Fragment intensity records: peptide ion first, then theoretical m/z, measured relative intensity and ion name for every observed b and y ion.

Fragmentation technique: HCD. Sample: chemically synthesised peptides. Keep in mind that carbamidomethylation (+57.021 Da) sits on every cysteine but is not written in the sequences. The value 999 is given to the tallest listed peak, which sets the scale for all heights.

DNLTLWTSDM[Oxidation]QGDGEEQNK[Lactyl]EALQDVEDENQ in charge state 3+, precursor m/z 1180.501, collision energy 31
x=147.076 y=848 "y1"
x=230.077 y=858 "b2"
x=261.119 y=849 "y2"
x=343.161 y=612 "b3"
x=390.162 y=450 "y3"
x=444.209 y=999 "b4"
x=505.189 y=235 "y4"
x=557.293 y=123 "b5"
x=634.231 y=500 "y5"
x=733.300 y=59 "y6"
x=743.372 y=783 "b6"
x=844.420 y=214 "b7"
x=848.327 y=119 "y7"
x=866.387 y=46 "y14++"
x=976.385 y=522 "y8"
x=1081.454 y=74 "y18++"
x=1160.507 y=108 "y10"
x=1173.994 y=37 "y20++"
x=1550.643 y=56 "b14"
x=1808.728 y=38 "b16"

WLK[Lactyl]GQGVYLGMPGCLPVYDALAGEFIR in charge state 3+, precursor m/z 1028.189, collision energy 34
x=175.119 y=147 "y1"
x=288.203 y=36 "y2"
x=311.171 y=14 "y5++"
x=435.271 y=91 "y3"
x=500.287 y=87 "b3"
x=559.306 y=20 "b9++"
x=564.314 y=22 "y4"
x=587.816 y=25 "b10++"
x=621.336 y=192 "y5"
x=675.856 y=41 "y12++"
x=685.367 y=32 "b5"
x=692.373 y=191 "y6"
x=742.388 y=27 "b6"
x=805.457 y=102 "y7"
x=841.457 y=83 "b7"
x=876.494 y=301 "y8"
x=991.521 y=181 "y9"
x=1004.520 y=75 "b8"
x=1117.604 y=24 "b9"
x=1154.584 y=326 "y10"
x=1174.625 y=93 "b10"
x=1253.652 y=89 "y11"
x=1305.666 y=98 "b11"
x=1350.705 y=999 "y12"
x=1463.789 y=79 "y13"

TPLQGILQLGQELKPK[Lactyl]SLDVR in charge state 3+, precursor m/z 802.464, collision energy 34
x=175.119 y=354 "y1"
x=195.111 y=21 "y3++"
x=199.108 y=201 "b2"
x=274.187 y=999 "y2"
x=312.192 y=135 "b3"
x=395.227 y=69 "y6++"
x=440.250 y=113 "b4"
x=443.753 y=52 "y7++"
x=497.272 y=46 "b5"
x=502.298 y=31 "y4"
x=507.801 y=23 "y8++"
x=589.330 y=43 "y5"
x=610.356 y=62 "b6"
x=721.404 y=78 "y12++"
x=723.440 y=64 "b7"
x=777.946 y=107 "y13++"
x=841.975 y=52 "y14++"
x=851.499 y=41 "b8"
x=886.499 y=941 "y7"
x=898.517 y=150 "y15++"
x=955.060 y=41 "y16++"
x=964.583 y=25 "b9"
x=983.570 y=232 "y17++"
x=1014.594 y=180 "y8"
x=1021.604 y=27 "b10"
x=1047.599 y=104 "y18++"
x=1104.141 y=89 "y19++"
x=1127.678 y=114 "y9"
x=1256.721 y=88 "y10"
x=1278.705 y=30 "b12"
x=1384.779 y=46 "y11"
x=1441.801 y=217 "y12"
x=1554.885 y=91 "y13"

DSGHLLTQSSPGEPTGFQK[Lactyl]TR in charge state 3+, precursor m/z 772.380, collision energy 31
x=175.119 y=104 "y1"
x=203.066 y=10 "b2"
x=276.167 y=94 "y2"
x=312.161 y=50 "b6++"
x=376.208 y=6 "y5++"
x=397.147 y=109 "b4"
x=426.714 y=24 "b8++"
x=455.243 y=17 "y7++"
x=470.230 y=56 "b9++"
x=476.283 y=62 "y3"
x=503.769 y=535 "y8++"
x=510.231 y=241 "b5"
x=513.746 y=10 "b10++"
x=568.291 y=57 "y9++"
x=590.783 y=11 "b12++"
x=604.341 y=113 "y4"
x=623.315 y=261 "b6"
x=645.328 y=353 "y11++"
x=655.305 y=4 "b13++"
x=688.844 y=16 "y12++"
x=703.831 y=9 "b14++"
x=724.362 y=126 "b7"
x=732.360 y=12 "y13++"
x=751.410 y=152 "y5"
x=754.355 y=70 "b15++"
x=796.389 y=9 "y14++"
x=808.431 y=215 "y6"
x=852.421 y=131 "b8"
x=909.479 y=159 "y7"
x=939.453 y=74 "b9"
x=1006.532 y=999 "y8"
x=1026.485 y=128 "b10"
x=1071.011 y=9 "b20++"
x=1100.553 y=11 "y20++"
x=1135.574 y=29 "y9"
x=1180.559 y=28 "b12"
x=1192.596 y=67 "y10"
x=1289.648 y=156 "y11"
x=1309.602 y=146 "b13"
x=1406.655 y=4 "b14"
x=1463.713 y=13 "y13"
x=1564.724 y=8 "b16"

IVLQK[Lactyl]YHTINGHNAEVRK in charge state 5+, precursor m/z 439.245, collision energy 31
x=147.113 y=489 "y1"
x=201.645 y=112 "y3++"
x=213.160 y=519 "b2"
x=266.166 y=156 "y4++"
x=301.685 y=28 "y5++"
x=303.214 y=45 "y2"
x=304.167 y=14 "y8+++"
x=326.244 y=10 "b3"
x=342.181 y=40 "y9+++"
x=358.706 y=101 "y6++"
x=402.282 y=337 "y3"
x=427.236 y=154 "y7++"
x=428.243 y=52 "b10+++"
x=455.746 y=74 "y8++"
x=459.244 y=109 "y12+++"
x=512.768 y=229 "y9++"
x=513.599 y=244 "y13+++"
x=531.325 y=172 "y4"
x=580.304 y=999 "y14+++"
x=602.362 y=350 "y5"
x=619.834 y=296 "y11++"
x=622.990 y=473 "y15+++"
x=660.685 y=242 "y16+++"
x=688.363 y=135 "y12++"
x=716.405 y=317 "y6"
x=769.895 y=185 "y13++"
x=853.464 y=8 "y7"
x=869.953 y=80 "y14++"
x=910.485 y=34 "y8"
x=1024.528 y=56 "y9"
x=1238.660 y=4 "y11"

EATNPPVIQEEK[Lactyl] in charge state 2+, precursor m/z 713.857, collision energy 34
x=201.087 y=202 "b2"
x=302.135 y=84 "b3"
x=457.745 y=110 "y7++"
x=506.271 y=433 "y8++"
x=718.362 y=113 "y5"
x=817.430 y=54 "y6"
x=914.483 y=405 "y7"
x=1011.536 y=999 "y8"
x=1125.579 y=58 "y9"

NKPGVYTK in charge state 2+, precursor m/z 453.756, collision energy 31
x=147.113 y=118 "y1"
x=243.145 y=108 "b2"
x=248.160 y=70 "y2"
x=284.160 y=3 "y5++"
x=332.687 y=70 "y6++"
x=340.198 y=18 "b3"
x=396.734 y=42 "y7++"
x=411.224 y=101 "y3"
x=496.288 y=5 "b5"
x=510.292 y=16 "y4"
x=567.314 y=69 "y5"
x=664.366 y=999 "y6"
x=760.399 y=10 "b7"
x=792.461 y=6 "y7"

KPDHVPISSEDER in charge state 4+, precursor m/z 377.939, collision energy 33
x=175.119 y=478 "y1"
x=210.098 y=12 "y3++"
x=239.624 y=25 "b4++"
x=289.158 y=54 "b5++"
x=304.162 y=999 "y2"
x=337.685 y=519 "b6++"
x=341.182 y=22 "b3"
x=394.227 y=79 "b7++"
x=419.188 y=512 "y3"
x=437.743 y=33 "b8++"
x=478.241 y=250 "b4"
x=548.231 y=83 "y4"
x=577.309 y=562 "b5"
x=635.263 y=47 "y5"
x=722.295 y=27 "y6"
x=787.446 y=23 "b7"

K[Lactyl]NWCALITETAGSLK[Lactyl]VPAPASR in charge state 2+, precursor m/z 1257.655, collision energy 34
x=175.119 y=231 "y1"
x=315.166 y=267 "b2"
x=430.241 y=235 "y4"
x=501.246 y=179 "b3"
x=598.331 y=999 "y6"
x=697.399 y=222 "y7"
x=897.515 y=100 "y8"
x=1010.599 y=82 "y9"
x=1097.631 y=92 "y10"
x=1154.653 y=292 "y11"
x=1225.690 y=173 "y12"
x=1326.738 y=218 "y13"
x=1455.780 y=169 "y14"
x=1556.828 y=533 "y15"
x=1669.912 y=243 "y16"
x=1782.996 y=143 "y17"
x=1854.033 y=72 "y18"

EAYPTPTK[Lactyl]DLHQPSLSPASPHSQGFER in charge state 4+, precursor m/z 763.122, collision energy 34
x=175.119 y=279 "y1"
x=201.087 y=712 "b2"
x=226.119 y=35 "y3++"
x=362.175 y=50 "y6++"
x=364.150 y=73 "b3"
x=430.704 y=175 "y7++"
x=461.203 y=31 "b4"
x=479.230 y=411 "y8++"
x=508.251 y=107 "y4"
x=522.747 y=201 "y9++"
x=558.265 y=34 "y10++"
x=606.791 y=642 "y11++"
x=636.310 y=129 "y5"
x=650.307 y=231 "y12++"
x=706.849 y=86 "y13++"
x=723.342 y=388 "y6"
x=750.365 y=73 "y14++"
x=764.045 y=50 "y20+++"
x=797.728 y=51 "y21+++"
x=798.892 y=700 "y15++"
x=830.079 y=477 "y22+++"
x=860.401 y=237 "y7"
x=862.921 y=71 "y16++"
x=867.086 y=41 "b24+++"
x=896.112 y=70 "y24+++"
x=931.451 y=70 "y17++"
x=957.454 y=698 "y8"
x=1003.497 y=52 "b18++"
x=1044.486 y=257 "y9"
x=1045.506 y=223 "y19++"
x=1115.523 y=139 "y10"
x=1145.564 y=39 "y20++"
x=1196.088 y=45 "y21++"
x=1212.576 y=999 "y11"
x=1244.614 y=205 "y22++"
x=1299.608 y=320 "y12"
x=1412.692 y=83 "y13"
x=1499.724 y=51 "y14"
x=1596.776 y=352 "y15"

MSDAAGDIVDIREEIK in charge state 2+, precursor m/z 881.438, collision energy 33
x=147.113 y=860 "y1"
x=219.080 y=179 "b2"
x=260.197 y=278 "y2"
x=334.107 y=840 "b3"
x=405.144 y=284 "b4"
x=648.229 y=268 "b7"
x=674.383 y=258 "y5"
x=787.467 y=983 "y6"
x=902.494 y=351 "y7"
x=1001.563 y=347 "y8"
x=1286.695 y=999 "y11"
x=1357.732 y=242 "y12"